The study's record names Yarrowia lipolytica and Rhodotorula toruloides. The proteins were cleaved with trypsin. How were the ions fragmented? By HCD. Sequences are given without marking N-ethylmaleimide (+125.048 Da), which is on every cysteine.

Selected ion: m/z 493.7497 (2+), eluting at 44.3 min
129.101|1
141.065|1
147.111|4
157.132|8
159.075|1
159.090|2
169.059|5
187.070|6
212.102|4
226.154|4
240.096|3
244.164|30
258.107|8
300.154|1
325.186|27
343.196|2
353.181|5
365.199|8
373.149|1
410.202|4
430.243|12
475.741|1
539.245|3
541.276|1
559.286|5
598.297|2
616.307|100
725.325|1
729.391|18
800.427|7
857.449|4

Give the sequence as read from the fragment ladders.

For precursor m/z 493.7497 and charge 2+: neutral mass 985.485 Da.

In the y series, reading runs from the C-terminus and begins at water plus a proton (19.018):
y1 147.111: +128.093 = K
y2 244.164: +97.053 = P
y3 430.243: +186.079 = W
y4 559.286: +129.043 = E
y5 616.307: +57.021 = G
y6 729.391: +113.084 = L/I
y7 800.427: +71.036 = A
y8 857.449: +57.022 = G
What remains between the final y ion and the whole peptide (MH+)? 129.04 = E

b ladder from the N-terminus, baseline proton = 1.007:
b? 187.070: +186.063 = possibly W, or A + D, or E + G (order not shown)
b? 258.107: +71.037 = A

EGAIGEWPK is the matched peptide, and its calculated mass is 985.487 Da. Note that the steps do not separate L from I.

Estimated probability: 0.99
Identified fragments: {"147.11": "y1", "244.16": "y2", "430.24": "y3", "559.29": "y4", "616.31": "y5", "729.39": "y6", "365.20": "y6²⁺", "800.43": "y7", "857.45": "y8", "187.07": "b2", "258.11": "b3", "129.10": "y1-H2O", "226.15": "y2-H2O", "541.28": "y4-H2O", "598.30": "y5-H2O", "169.06": "b2-H2O", "240.10": "b3-H2O", "353.18": "b4-H2O", "410.20": "b5-H2O", "539.25": "b6-H2O", "725.33": "b7-H2O", "159.08": "a2", "300.15": "internal IGE", "373.15": "internal GEW", "159.09": "Imm-W"}